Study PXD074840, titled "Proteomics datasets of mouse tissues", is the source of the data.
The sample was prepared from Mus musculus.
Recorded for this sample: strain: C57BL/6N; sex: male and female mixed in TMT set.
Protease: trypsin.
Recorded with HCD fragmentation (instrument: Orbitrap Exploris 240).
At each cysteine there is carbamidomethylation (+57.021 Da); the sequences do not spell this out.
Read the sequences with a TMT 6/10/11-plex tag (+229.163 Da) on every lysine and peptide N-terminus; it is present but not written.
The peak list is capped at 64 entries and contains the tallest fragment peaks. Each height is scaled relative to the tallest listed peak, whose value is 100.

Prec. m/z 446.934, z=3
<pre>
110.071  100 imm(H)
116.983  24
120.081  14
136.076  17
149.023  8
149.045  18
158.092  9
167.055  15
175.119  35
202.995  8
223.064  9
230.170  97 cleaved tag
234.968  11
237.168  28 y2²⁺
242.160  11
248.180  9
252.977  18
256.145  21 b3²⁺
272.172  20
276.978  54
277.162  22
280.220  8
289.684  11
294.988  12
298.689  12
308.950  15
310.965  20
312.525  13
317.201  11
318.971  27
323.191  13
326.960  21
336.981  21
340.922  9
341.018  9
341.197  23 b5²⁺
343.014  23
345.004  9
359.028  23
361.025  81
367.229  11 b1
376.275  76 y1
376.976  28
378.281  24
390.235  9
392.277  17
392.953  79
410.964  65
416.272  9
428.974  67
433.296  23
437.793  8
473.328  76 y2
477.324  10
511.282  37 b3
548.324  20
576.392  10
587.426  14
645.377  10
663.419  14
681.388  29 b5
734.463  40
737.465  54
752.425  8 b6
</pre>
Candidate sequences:
1. HGSLGANPK (prob. 99%)
Mods: only the fixed ones | Elemental formula: C53[13C]8H101N15[15N]2O16 | Calculated monoisotopic mass: 1337.7821 Da | Share of listed intensity explained: 31% | Bond coverage: 6 of 8 | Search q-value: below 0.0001 | Protein: Fructose-2,6-bisphosphatase TIGAR (Tigar, Q8BZA9) | Protein positions: 175-183 | Stretches of unproven order: G2-S3, L4-G5